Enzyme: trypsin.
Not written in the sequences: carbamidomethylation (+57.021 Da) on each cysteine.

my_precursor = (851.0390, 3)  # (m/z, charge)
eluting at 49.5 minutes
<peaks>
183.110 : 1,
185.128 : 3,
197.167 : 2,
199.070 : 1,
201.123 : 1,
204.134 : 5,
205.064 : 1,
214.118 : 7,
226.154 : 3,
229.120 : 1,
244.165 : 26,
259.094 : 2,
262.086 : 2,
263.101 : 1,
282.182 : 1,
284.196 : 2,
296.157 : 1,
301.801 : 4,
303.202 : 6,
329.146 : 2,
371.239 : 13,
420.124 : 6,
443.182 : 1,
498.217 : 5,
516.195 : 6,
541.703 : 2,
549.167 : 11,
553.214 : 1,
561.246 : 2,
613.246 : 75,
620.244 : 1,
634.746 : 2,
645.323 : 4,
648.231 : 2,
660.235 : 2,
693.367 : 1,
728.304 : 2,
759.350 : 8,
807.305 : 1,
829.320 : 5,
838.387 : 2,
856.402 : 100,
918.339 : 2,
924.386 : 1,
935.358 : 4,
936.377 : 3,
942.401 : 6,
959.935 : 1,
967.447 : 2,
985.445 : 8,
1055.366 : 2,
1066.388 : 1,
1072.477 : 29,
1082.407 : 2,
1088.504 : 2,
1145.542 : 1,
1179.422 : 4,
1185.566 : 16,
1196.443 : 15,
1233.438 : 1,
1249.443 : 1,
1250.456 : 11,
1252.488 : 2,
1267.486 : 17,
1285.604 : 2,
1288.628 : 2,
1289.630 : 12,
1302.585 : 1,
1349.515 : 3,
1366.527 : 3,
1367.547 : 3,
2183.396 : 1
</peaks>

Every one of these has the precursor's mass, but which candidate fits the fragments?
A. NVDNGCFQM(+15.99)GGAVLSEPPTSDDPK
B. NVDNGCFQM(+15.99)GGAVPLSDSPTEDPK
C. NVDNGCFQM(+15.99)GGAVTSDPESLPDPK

Option: A; peptide: NVDNGCFQM(+15.99)GGAVLSEPPTSDDPK.

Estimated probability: 99%
Labelled peaks:
856.402: y8
613.246: PPTSDD internal
1072.477: y10
244.165: y2
1267.486: b12
1185.566: y11
1196.443: b11
1250.456: b12-NH3
759.350: y7
985.445: y9
214.118: b2
516.195: PTSDD internal
498.217: PPTSD internal
935.358: b8
1179.422: b11-NH3
1349.515: b13-NH3
1366.527: b13
226.154: y2-H2O
838.387: y8-H2O
1082.407: b9
284.196: AVL internal
967.447: y9-H2O
329.146: b3
660.235: b6
262.086: M(+15.99)GG internal
561.246: y5
918.339: b8-NH3
296.157: PPT internal
443.182: b4
201.123: LS internal
807.305: b7
205.064: M(+15.99)G internal